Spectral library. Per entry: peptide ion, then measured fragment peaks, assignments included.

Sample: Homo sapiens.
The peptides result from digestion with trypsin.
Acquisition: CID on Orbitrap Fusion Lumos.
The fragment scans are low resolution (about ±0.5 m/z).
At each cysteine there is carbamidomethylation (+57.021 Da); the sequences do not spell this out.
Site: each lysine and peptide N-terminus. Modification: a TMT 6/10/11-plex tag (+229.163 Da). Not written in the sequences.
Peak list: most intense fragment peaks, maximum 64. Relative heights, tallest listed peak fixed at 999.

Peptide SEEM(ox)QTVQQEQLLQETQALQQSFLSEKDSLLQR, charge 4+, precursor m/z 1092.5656
653.13 121 y(9)²⁺
718.97 117
782.66 124
783.63 150
799.20 96
826.74 142 y(12)²⁺
827.60 102
839.22 999
839.97 438
840.65 119
890.87 210
895.81 125
896.52 111
954.84 326 y(14)²⁺
955.61 206
1011.38 382 y(15)²⁺
1012.24 289
1024.24 257
1024.95 130
1046.51 153 y(16)²⁺
1047.35 508
1048.27 133
1050.51 443 b(7)
1051.55 333 b(7)+i
1052.62 183
1064.60 113
1075.39 144
1102.79 103
1110.91 225 y(17)²⁺
1111.76 196
1146.49 97
1152.54 106
1161.42 477 y(18)²⁺
1162.27 432
1174.35 364 b(18)²⁺
1175.20 432
1178.61 171 b(8)
1179.61 136 b(8)+i
1216.91 116
1217.78 135 y(8)
1226.00 464 y(19)²⁺
1226.80 509
1272.39 95
1281.02 197
1281.84 418
1290.02 615 y(20)²⁺
1290.88 756
1306.63 101 b(9)
1329.01 109
1329.92 139
1337.98 162
1346.57 507 y(21)²⁺
1347.38 581
1359.33 93
1387.26 98
1394.99 103
1403.05 141 y(22)²⁺
1403.93 241
1404.97 169
1467.45 212
1468.36 96
1531.94 130
1532.90 105
1596.61 104
Assignment confidence: 0.99

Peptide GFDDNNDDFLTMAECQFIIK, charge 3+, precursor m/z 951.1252
376.32 261 y(1)
377.29 30 y(1)+i
489.42 318 y(2)
490.47 53 y(2)+i
602.53 143 y(3)
603.51 34 y(3)+i
635.34 25
662.79 27
663.49 27
733.55 122 b(11)-H2O²⁺
742.63 76
749.55 134 y(4)
750.51 40 y(4)+i
775.64 37
799.10 128 b(12)-H2O²⁺
799.92 34
831.56 21
843.60 91 b(13)²⁺
844.37 26
862.47 22
877.68 37 y(5)
880.51 23
908.53 25
937.18 73
981.43 22
1037.61 64
1038.63 38
1052.25 37
1094.58 23
1116.82 34
1117.64 27
1122.46 31 b(8)
1125.75 999 b(17)²⁺
1126.52 221
1127.33 29
1166.69 53 y(7)
1167.75 45 y(7)+i
1173.30 44
1174.15 36
1182.29 598 b(18)²⁺
1183.03 176
1230.12 38
1237.67 53 y(8)
1238.82 455 b(19)²⁺
1239.62 190
1261.40 41
1262.38 27
1269.49 66 b(9)
1270.58 28 b(9)+i
1274.34 44
1282.89 86 y(19)²⁺
1283.67 23
1302.69 24
1382.61 105 b(10)
1383.60 69 b(10)+i
1483.62 52 b(11)
1484.65 40 b(11)+i
1614.69 121 b(12)
1615.65 92 b(12)+i
1616.71 30
1685.73 58 b(13)
1686.70 45 b(13)+i
1814.74 44 b(14)
1815.72 51 b(14)+i
Assignment confidence: 0.99